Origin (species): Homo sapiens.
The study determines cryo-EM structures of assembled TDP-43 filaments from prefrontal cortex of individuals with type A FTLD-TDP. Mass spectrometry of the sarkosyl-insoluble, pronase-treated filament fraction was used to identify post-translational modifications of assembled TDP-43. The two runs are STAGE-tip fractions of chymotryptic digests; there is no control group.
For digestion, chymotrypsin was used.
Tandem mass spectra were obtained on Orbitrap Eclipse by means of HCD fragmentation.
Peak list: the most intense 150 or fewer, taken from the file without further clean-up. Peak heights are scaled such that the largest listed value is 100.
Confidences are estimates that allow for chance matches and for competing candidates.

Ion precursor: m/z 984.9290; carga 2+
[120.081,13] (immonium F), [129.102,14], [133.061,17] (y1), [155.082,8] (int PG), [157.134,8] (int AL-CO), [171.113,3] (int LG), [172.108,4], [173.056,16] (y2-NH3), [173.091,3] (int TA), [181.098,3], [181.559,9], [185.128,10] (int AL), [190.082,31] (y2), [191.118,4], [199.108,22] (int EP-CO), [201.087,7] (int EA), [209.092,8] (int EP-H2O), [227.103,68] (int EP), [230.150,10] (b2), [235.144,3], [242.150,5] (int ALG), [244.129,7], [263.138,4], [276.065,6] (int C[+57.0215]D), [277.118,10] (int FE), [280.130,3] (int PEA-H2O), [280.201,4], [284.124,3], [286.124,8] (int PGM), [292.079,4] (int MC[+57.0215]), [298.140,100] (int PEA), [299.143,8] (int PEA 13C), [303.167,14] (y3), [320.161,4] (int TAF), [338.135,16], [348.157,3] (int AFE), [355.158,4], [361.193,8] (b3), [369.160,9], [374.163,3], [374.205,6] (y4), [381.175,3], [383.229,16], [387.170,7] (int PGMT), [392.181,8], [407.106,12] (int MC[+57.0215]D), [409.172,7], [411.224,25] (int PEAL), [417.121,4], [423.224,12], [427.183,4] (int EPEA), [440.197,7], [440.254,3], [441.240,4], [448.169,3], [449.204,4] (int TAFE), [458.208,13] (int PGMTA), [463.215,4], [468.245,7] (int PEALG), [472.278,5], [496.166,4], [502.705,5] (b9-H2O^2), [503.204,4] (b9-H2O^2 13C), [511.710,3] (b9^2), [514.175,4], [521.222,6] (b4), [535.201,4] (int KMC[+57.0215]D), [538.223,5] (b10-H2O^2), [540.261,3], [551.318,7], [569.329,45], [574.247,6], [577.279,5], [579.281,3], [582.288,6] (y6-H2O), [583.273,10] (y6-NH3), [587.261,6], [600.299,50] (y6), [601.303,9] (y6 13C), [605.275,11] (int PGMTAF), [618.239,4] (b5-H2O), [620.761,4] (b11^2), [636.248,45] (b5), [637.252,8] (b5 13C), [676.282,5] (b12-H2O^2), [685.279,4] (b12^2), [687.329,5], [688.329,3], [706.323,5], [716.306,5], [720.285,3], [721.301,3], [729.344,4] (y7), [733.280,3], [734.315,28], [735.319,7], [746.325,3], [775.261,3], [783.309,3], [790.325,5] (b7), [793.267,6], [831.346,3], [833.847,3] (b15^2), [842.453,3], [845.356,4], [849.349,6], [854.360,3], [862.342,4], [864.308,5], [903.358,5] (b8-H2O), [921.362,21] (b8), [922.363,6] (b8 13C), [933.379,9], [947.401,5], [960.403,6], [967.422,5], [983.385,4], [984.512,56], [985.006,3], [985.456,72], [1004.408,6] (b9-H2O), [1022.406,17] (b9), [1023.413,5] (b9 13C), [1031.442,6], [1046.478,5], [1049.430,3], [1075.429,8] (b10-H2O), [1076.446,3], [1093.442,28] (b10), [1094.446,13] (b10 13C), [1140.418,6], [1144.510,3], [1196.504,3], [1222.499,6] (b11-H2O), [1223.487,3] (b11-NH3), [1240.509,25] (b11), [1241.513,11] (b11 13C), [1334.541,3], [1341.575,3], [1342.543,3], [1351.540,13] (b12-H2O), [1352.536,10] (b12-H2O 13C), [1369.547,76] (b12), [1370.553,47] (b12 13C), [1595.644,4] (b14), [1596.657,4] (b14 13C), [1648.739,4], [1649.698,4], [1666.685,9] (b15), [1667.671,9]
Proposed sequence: TKMC[+57.0215]DPGMTAFEPEALGN
Assignment confidence: 99%
Other candidates: none close
Modified residues: carbamidomethylation on C4 | Calculated monoisotopic mass: 1967.8427 Da | Intensity explained: 63% | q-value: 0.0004 | Protein match: Calcium/calmodulin-dependent protein kinase type II subunit alpha (CAMK2A, Q9UQM7) | Location: 370-387 | Cleavage: one end was not made by the enzyme